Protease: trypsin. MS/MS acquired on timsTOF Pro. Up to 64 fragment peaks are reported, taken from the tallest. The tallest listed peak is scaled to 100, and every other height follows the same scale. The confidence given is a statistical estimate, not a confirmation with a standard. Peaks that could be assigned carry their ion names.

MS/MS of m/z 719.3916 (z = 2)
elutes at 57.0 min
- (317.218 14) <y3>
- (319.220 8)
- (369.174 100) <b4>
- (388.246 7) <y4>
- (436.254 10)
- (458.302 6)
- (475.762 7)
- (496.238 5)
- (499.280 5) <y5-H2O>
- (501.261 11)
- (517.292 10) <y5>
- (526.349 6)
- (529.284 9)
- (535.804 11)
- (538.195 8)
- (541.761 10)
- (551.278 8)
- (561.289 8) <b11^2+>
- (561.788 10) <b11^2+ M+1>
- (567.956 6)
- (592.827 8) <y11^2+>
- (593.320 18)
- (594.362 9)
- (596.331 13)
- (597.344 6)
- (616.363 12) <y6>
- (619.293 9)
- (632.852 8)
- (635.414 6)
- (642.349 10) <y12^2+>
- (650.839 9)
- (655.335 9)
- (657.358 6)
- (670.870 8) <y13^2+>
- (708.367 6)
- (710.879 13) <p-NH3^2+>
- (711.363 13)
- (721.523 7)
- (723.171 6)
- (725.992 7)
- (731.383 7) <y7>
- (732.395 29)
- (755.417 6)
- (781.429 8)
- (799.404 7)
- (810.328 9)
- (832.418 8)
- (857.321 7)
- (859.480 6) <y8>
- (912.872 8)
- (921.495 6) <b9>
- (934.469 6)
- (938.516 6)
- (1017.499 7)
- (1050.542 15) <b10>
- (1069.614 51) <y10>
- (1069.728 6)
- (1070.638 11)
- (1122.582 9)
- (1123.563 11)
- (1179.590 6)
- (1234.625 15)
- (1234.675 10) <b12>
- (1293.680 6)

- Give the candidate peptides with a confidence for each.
  PGVDPLKDVEALGK
ID confidence: 0.99
Could also be: none close